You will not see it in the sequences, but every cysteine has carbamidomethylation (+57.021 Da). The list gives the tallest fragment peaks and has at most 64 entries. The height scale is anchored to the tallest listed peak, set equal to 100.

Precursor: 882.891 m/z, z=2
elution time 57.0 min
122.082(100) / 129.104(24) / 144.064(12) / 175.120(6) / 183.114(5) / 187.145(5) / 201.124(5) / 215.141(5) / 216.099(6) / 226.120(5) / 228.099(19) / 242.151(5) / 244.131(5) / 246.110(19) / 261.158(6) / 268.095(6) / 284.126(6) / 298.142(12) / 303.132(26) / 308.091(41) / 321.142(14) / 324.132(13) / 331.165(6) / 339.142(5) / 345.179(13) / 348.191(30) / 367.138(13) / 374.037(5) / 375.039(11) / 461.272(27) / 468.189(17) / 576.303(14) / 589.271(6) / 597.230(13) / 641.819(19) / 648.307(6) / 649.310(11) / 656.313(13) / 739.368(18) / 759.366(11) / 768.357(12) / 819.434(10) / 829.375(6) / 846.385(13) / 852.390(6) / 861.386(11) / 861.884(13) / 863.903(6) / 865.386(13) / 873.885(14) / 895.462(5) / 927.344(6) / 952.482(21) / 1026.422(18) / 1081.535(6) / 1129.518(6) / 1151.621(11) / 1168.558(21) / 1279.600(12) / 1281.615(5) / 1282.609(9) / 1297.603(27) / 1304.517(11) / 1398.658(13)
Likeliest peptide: (carb)-GEHTESEGGVYDISNK
Estimated probability: 85%
Calculated monoisotopic mass: 1763.7598 Da; Share of listed intensity explained: 41%; Bonds covered: 13 of 15; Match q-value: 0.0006; Observed mass: 1763.767 Da; Stretches of unproven order: G1-E2, N15-K16
Peak assignments: 261.16 = y2 +NK | 348.19 = y3 +S | 461.27 = y4 +I | 576.30 = y5 +D | 739.37 = y6 +Y | 895.46 = y8 +GV | 952.48 = y9 +G | 1081.54 = y10 +E | 1168.56 = y11 +S | 1297.60 = y12 +E | 649.31 = y12++ | 1398.66 = y13 +T | 768.36 = y14++ +H | 367.14 = b3 +(carb)-GEH | 468.19 = b4 +T | 597.23 = b5 +E | 927.34 = b9 | 1026.42 = b10 +V | 1304.52 = b12 +YD | 129.10 = y1-H2O | 244.13 = y2-NH3 | 331.17 = y3-NH3 | 1279.60 = y12-H2O | 339.14 = a3 | 873.89 = parent-H2O++

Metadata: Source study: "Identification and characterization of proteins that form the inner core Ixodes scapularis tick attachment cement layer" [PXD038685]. Species in the dataset: Ixodes scapularis and Oryctolagus cuniculus. The sample: extract: urea protein extract, trypsin digest. Digestion protease: trypsin. Instrument: Q Exactive HF.